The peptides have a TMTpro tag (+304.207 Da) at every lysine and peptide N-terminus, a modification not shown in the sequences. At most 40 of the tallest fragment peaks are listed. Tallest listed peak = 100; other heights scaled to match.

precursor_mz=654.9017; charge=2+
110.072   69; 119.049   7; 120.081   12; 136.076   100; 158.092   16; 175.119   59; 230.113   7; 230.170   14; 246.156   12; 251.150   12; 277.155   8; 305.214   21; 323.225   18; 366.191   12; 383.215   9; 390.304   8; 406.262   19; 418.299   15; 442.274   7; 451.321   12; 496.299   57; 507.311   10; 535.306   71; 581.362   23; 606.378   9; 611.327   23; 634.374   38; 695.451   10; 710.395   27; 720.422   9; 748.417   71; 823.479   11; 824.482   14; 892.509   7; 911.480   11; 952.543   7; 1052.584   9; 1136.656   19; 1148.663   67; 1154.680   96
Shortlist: {"LYILQQAR": 0.85, "LYLNVLNR": 0.05}
Modifications: only the fixed ones; Molecular formula: C54[13C]7H102N14[15N]2O15; Precursor mass error: +0.2 ppm; Organism: Homo sapiens; Precursor neutral mass: 1307.789 Da; Stretches of unproven order: I3-Q6
Explained peaks for the first candidate:
- imm Y, 136.076
- y1-NH3, 158.092
- y1, 175.119
- y2, 246.156
- tag ion, 305.214
- a1, 390.304
- b1, 418.299
- b2, 581.362

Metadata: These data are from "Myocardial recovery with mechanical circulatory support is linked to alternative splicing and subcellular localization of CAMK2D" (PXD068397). The sample derives from Homo sapiens. For digestion, trypsin was used. Note that the instrument was Q Exactive HF-X. Where isotope peaks gave a fragment's charge, it was converted to its singly charged m/z.